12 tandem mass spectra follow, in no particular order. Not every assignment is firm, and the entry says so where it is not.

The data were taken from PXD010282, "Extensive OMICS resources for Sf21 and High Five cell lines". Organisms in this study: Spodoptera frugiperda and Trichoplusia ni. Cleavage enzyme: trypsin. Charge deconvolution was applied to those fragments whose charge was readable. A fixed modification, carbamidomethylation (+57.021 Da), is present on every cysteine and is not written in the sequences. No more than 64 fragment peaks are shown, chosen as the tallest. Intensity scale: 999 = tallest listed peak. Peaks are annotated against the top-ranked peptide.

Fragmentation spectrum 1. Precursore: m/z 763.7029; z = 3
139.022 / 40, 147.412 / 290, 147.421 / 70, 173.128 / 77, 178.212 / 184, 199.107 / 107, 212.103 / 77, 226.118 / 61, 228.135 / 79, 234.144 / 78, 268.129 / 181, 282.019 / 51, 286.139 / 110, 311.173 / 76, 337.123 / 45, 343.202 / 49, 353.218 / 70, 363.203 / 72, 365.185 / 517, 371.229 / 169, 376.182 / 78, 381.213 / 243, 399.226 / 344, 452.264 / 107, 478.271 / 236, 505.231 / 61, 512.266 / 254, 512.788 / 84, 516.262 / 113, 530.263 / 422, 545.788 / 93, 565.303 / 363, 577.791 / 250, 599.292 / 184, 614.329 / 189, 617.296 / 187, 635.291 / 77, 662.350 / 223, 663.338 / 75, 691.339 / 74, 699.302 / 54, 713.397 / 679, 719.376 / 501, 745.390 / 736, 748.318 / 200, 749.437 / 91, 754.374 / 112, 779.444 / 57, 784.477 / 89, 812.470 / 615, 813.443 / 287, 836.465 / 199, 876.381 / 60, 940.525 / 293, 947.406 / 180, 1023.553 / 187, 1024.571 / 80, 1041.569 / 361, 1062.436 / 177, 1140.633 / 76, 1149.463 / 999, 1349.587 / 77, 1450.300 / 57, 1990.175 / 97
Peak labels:
m/z 228.135: b2
m/z 234.144: b4-H2O++
m/z 376.182: y3
m/z 505.231: y4
m/z 614.329: b5
m/z 663.338: b12-NH3++
m/z 713.397: b6
m/z 748.318: y6
m/z 812.470: b7
m/z 876.381: y7
m/z 940.525: b8
m/z 947.406: y8
m/z 1023.553: b9-H2O
m/z 1041.569: b9
m/z 1062.436: y9
m/z 1140.633: b10
m/z 1149.463: y10
m/z 1349.587: y12
ID: INRTEVVQTVSDAQNEENDK
Certainty: confident, 99%

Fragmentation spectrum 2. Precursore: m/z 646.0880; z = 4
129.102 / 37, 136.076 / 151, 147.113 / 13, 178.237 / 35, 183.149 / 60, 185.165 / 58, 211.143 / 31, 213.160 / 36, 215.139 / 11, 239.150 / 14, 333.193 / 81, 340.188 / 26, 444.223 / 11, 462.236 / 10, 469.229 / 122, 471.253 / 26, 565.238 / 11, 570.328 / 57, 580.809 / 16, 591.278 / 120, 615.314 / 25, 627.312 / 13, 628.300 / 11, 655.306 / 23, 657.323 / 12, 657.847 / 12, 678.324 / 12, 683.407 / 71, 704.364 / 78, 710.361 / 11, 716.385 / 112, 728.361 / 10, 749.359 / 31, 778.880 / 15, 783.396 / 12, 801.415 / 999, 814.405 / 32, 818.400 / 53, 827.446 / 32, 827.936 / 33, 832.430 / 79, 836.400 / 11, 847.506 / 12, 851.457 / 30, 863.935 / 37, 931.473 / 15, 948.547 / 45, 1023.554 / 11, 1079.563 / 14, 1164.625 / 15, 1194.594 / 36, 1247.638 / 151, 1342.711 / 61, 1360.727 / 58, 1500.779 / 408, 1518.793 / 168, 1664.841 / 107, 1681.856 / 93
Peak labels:
m/z 129.102: y1-H2O
m/z 136.076: Y immonium
m/z 147.113: y1
m/z 183.149: int. LP-CO
m/z 185.165: int. VL-CO
m/z 211.143: int. LP
m/z 213.160: int. VL
m/z 239.150: b2-H2O
m/z 333.193: y2
m/z 340.188: int. LPE
m/z 444.223: y3-H2O
m/z 462.236: y3
m/z 469.229: int. PIEE
m/z 471.253: b4
m/z 565.238: int. PENHS
m/z 570.328: b5
m/z 580.809: b10++
m/z 591.278: y4
m/z 615.314: b11-H2O++
m/z 655.306: int. PIEEW
m/z 678.324: int. PENHSI
m/z 683.407: b6
m/z 704.364: y5
m/z 716.385: b13++
m/z 783.396: y6-H2O
m/z 801.415: y6
m/z 832.430: b15-H2O++
m/z 1023.554: b9
m/z 1247.638: b11
m/z 1342.711: b12-H2O
m/z 1360.727: b12
m/z 1500.779: b14-H2O
m/z 1518.793: b14
m/z 1664.841: b15-NH3
m/z 1681.856: b15
ID: KQDVVLPENHSIASYVPIEEWK
Certainty: confident, 99%

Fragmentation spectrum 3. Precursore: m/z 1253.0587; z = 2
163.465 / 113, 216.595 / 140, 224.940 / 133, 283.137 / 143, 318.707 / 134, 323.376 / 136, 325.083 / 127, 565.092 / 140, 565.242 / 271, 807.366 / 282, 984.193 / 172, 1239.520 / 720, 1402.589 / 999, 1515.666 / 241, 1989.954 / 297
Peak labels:
m/z 283.137: b3-H2O
m/z 565.242: y5
m/z 807.366: y7
m/z 1239.520: y11
m/z 1402.589: y12
m/z 1515.666: y13
ID: VSNISTEQMLYTESDLEGSMDR
Certainty: possible, 60%

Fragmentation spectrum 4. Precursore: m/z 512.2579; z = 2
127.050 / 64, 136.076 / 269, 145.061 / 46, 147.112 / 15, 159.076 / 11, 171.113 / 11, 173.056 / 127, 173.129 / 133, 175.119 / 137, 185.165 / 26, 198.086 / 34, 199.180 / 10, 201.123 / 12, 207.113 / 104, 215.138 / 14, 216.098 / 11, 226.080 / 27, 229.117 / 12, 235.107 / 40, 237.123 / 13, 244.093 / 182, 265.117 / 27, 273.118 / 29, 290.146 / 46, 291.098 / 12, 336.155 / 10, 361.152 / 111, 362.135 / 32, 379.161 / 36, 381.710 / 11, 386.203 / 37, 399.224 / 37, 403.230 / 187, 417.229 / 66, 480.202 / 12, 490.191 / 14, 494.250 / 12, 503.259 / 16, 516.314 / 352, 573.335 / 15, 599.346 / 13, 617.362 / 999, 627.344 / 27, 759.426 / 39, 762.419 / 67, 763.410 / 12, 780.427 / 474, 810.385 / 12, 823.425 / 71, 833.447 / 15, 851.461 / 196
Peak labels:
m/z 136.076: Y immonium
m/z 145.061: a2
m/z 173.056: b2
m/z 175.119: y1
m/z 201.123: int. LD-CO
m/z 207.113: int. AY-CO
m/z 215.138: int. TL
m/z 216.098: a3
m/z 226.080: b3-H2O
m/z 229.117: int. LD
m/z 235.107: int. AY
m/z 237.123: int. YT-CO
m/z 244.093: b3
m/z 265.117: int. YT
m/z 273.118: y2-NH3
m/z 290.146: y2
m/z 336.155: int. AYT
m/z 381.710: y6-H2O++
m/z 386.203: y3-NH3
m/z 403.230: y3
m/z 417.229: y7-H2O++
m/z 490.191: b5-H2O
m/z 503.259: prec-H2O++
m/z 516.314: y4
m/z 599.346: y5-H2O
m/z 617.362: y5
m/z 762.419: y6-H2O
m/z 780.427: y6
m/z 833.447: y7-H2O
m/z 851.461: y7
ID: GDAYTLLDR
Certainty: confident, 99%

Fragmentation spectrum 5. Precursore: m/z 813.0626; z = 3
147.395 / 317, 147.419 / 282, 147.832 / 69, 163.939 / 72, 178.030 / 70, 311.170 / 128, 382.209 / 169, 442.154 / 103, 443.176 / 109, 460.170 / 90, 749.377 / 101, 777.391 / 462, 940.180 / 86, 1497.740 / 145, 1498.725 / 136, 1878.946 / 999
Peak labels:
m/z 311.170: int. PAAA
m/z 382.209: int. PAAAA
m/z 442.154: b5-H2O
m/z 460.170: b5
m/z 749.377: y14++
m/z 777.391: y7
m/z 1497.740: y14
m/z 1878.946: y19
ID: SEGDAVPAAAAPATDHAKPPPSDHK
Certainty: possible, 60%

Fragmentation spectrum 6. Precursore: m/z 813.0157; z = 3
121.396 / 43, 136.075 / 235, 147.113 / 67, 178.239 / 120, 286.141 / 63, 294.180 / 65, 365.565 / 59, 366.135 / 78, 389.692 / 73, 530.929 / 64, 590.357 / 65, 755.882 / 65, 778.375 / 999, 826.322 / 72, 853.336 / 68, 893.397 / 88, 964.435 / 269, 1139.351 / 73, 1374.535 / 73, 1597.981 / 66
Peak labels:
m/z 136.075: Y immonium
m/z 147.113: y1
m/z 286.141: b3
m/z 294.180: y2
m/z 389.692: y7++
m/z 778.375: y7
m/z 893.397: y8
m/z 964.435: y9
m/z 1374.535: b13
ID: VDAAEDSSSFSYDVADPNTGDFK
Certainty: probable, 90%

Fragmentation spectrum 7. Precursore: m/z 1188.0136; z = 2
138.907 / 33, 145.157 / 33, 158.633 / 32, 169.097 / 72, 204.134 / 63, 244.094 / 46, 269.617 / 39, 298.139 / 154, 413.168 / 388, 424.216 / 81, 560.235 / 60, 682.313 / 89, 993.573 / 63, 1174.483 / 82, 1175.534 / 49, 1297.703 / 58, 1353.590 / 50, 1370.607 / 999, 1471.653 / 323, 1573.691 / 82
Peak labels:
m/z 169.097: int. PA
m/z 204.134: y2
m/z 244.094: b2
m/z 298.139: int. PAE
m/z 413.168: int. PAED
m/z 424.216: y4
m/z 560.235: int. PAEDF
m/z 682.313: y6
m/z 1174.483: y10
m/z 1353.590: y12-NH3
m/z 1370.607: y12
m/z 1471.653: y13
ID: ENPAEDFTTPVEFTDEEGYGK
Certainty: probable, 90%

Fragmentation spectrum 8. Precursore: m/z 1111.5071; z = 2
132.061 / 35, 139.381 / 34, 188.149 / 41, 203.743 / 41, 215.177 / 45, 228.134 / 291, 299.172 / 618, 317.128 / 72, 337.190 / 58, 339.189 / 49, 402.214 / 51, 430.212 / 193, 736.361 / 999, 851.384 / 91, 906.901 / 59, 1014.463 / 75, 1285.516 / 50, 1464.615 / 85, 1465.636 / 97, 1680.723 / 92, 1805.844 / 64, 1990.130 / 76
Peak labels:
m/z 228.134: b2
m/z 299.172: b3
m/z 317.128: int. NAM
m/z 402.214: a4
m/z 430.212: b4
m/z 736.361: y6
m/z 851.384: y7
m/z 1014.463: y8
m/z 1464.615: y12
ID: INAMISQSTFDYDPSNYQK
Certainty: probable, 90%

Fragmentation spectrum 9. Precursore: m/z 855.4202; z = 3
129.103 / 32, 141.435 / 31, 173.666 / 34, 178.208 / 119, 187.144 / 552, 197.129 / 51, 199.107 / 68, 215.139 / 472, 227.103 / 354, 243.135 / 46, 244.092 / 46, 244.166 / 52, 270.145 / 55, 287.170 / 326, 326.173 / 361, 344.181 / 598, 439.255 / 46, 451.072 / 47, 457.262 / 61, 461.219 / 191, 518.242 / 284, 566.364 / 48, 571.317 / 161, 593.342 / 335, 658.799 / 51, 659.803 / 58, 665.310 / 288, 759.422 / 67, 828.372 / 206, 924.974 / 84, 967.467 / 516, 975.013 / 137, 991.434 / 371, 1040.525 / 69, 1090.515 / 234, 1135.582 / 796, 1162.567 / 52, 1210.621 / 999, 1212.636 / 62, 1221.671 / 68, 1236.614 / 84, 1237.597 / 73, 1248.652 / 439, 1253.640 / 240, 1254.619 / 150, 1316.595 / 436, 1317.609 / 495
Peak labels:
m/z 129.103: y1-H2O
m/z 326.173: int. PEV
m/z 439.255: int. IPEV
m/z 461.219: y4
m/z 518.242: y5
m/z 593.342: b6
m/z 658.799: y11++
m/z 665.310: y6
m/z 759.422: b8-H2O
m/z 828.372: y7
m/z 991.434: y8
m/z 1090.515: y9
m/z 1135.582: b12
m/z 1248.652: b13
m/z 1316.595: y11
m/z 1317.609: y11 M+1
ID: LLGTHAPSTAEGIPEVYYFGPCGK
Certainty: probable, 90%

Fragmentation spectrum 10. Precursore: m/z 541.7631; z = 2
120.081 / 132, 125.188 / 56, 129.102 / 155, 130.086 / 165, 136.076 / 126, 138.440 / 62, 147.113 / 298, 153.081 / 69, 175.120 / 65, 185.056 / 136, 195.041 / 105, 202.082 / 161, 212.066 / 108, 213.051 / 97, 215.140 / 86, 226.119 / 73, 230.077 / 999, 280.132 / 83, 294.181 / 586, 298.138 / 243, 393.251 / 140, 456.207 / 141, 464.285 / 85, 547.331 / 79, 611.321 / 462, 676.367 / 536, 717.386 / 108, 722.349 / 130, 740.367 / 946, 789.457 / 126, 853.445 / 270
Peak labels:
m/z 120.081: F immonium
m/z 129.102: y1-H2O
m/z 130.086: y1-NH3
m/z 147.113: y1
m/z 202.082: a2
m/z 212.066: b2-H2O
m/z 213.051: b2-NH3
m/z 230.077: b2
m/z 294.181: y2
m/z 393.251: y3
m/z 464.285: y4
m/z 611.321: y5
m/z 676.367: y6-CH4SO
m/z 722.349: y6-H2O
m/z 740.367: y6
m/z 853.445: y7
ID: DNIEM[Oxidation]AVFK
Certainty: confident, 99%

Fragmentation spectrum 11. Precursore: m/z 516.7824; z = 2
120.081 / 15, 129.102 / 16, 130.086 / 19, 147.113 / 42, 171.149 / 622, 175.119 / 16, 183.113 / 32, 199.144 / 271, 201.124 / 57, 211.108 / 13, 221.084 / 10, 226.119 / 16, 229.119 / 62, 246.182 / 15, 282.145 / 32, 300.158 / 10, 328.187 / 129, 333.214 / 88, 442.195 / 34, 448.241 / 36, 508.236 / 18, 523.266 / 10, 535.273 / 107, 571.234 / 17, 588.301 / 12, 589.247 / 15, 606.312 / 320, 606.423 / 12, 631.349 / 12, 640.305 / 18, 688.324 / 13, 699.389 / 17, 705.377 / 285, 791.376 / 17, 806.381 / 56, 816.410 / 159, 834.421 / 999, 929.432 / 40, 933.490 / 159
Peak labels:
m/z 129.102: y1-H2O
m/z 130.086: y1-NH3
m/z 147.113: y1
m/z 171.149: a2
m/z 199.144: b2
m/z 201.124: int. VE-CO
m/z 211.108: int. VE-H2O
m/z 229.119: int. VE
m/z 246.182: y2
m/z 282.145: int. EVA-H2O
m/z 300.158: int. EVA
m/z 328.187: b3
m/z 333.214: y3
m/z 448.241: y4
m/z 535.273: y5
m/z 588.301: y6-H2O
m/z 606.312: y6
m/z 705.377: y7
m/z 816.410: y8-H2O
m/z 834.421: y8
m/z 933.490: y9
ID: VVEVASDSVK
Certainty: confident, 99%

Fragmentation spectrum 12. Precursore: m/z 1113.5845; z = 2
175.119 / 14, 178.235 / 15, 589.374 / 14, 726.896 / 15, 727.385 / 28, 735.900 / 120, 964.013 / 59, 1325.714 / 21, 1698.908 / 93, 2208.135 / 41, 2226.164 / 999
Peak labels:
m/z 175.119: y1
m/z 589.374: y5
m/z 726.896: y12-H2O++
m/z 727.385: y12-NH3++
m/z 735.900: y12++
m/z 964.013: y16++
m/z 1325.714: y11-NH3
m/z 1698.908: y14
m/z 2226.164: prec
ID: ALDLDLDQPLREEELLTSR
Certainty: probable, 90%